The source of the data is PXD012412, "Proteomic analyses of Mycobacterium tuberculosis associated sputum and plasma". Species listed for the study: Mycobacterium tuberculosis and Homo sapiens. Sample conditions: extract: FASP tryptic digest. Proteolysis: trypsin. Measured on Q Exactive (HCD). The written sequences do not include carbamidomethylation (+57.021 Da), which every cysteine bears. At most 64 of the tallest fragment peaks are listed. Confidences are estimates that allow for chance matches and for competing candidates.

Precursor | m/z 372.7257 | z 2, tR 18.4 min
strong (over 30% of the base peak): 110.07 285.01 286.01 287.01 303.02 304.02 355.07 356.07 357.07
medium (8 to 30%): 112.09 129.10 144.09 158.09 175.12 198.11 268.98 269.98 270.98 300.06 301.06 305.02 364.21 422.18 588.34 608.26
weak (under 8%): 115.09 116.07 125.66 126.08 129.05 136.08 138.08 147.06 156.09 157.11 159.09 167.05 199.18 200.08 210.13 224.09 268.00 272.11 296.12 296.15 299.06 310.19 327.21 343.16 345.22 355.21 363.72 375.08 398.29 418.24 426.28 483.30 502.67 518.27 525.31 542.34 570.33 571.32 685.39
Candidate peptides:
  RGLVGSR (75%)
Observed mass: 743.437 Da
Peak assignments: immonium R-17 (112.09); y1-18 (157.11); y1-17 (158.09); y1 (175.12); b3-17 (310.19); b3 (327.21); prec-18(2+) (363.72); prec-17(2+) (364.21); a4 (398.29); y4 (418.24); b4 (426.28); b5 (483.30); a6 (542.34); b6 (570.33); y6-17 (571.32); y6 (588.34)